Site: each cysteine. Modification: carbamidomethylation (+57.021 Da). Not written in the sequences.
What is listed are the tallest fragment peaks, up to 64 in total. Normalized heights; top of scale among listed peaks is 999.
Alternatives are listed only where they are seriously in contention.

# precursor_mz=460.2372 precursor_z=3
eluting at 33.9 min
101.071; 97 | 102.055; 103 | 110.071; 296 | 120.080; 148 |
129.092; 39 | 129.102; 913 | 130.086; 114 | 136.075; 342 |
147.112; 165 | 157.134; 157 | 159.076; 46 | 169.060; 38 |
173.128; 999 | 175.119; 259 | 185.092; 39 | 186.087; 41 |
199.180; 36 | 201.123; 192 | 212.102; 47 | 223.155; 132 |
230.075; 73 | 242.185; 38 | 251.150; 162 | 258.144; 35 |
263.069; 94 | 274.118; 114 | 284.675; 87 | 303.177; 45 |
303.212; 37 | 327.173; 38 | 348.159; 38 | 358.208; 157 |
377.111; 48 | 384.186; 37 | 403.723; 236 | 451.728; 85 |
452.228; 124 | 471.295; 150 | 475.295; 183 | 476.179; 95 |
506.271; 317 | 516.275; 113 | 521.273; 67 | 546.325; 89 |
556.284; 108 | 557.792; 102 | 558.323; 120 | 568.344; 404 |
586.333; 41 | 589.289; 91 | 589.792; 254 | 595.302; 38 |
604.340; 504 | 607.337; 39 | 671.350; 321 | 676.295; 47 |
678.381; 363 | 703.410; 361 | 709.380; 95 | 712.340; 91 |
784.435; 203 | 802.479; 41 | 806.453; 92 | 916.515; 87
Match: SLM[Oxidation]DNVVEATKR [0.99]
PTMs: oxidation on M3 | Chemical formula: C56H99N17O21S | Theoretical neutral mass: 1377.6922 Da | Precursor mass error: -1.8 ppm | Explained intensity: 35% | Bond coverage: 9 of 11 | From protein: Phosphoglycerate kinase (A0A7M7LML8) | Residues: 405-416 | Stretches of unproven order: S1-L2, A9-T10
Peak annotations: 102.06: imm(E), 173.13: a2, 175.12: y1, 201.12: b2, 303.21: y2, 348.16: b3, 377.11: internal M[Oxidation]DN, 475.30: y4, 476.18: internal M[Oxidation]DNV, 516.28: y9^2+, 557.79: y10-CH4SO^2+, 586.33: y5-H2O, 589.79: y10^2+, 604.34: y5, 676.30: b6, 703.41: y6, 802.48: y7, 916.52: y8

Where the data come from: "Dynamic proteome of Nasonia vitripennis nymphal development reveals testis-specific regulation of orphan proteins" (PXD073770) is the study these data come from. Species sampled: Nasonia vitripennis. Peptides were produced with trypsin as the protease. Spectra from Q Exactive HF.